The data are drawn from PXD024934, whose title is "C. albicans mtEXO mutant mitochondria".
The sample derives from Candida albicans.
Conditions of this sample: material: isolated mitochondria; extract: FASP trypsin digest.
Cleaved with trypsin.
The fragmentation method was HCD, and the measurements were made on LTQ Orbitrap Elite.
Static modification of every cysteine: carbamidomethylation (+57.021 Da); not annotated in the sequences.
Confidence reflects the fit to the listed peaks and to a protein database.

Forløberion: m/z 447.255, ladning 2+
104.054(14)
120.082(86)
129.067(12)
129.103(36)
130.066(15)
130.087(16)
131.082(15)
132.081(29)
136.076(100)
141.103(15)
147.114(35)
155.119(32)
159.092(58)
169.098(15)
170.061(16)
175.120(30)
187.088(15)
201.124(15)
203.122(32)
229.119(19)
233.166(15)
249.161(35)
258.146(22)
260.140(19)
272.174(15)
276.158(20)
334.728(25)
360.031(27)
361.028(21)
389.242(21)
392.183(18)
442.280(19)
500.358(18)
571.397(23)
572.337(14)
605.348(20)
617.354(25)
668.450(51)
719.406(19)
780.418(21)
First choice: LYDILEK
Confidence: 99%
Could also be: none in contention
Molecular formula: C42H68N8O13
Bonds covered: 6 of 6
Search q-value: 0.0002
Taxon: Candida albicans
Order taken from the database: none
Matched peaks: y1-H2O = 129.103, y1-NH3 = 130.087, Y immonium = 136.076, y1 = 147.114, a2 = 249.161, y2-H2O = 258.146, y2 = 276.158, y3 = 389.242, b3 = 392.183, y5 = 617.354, y6 = 780.418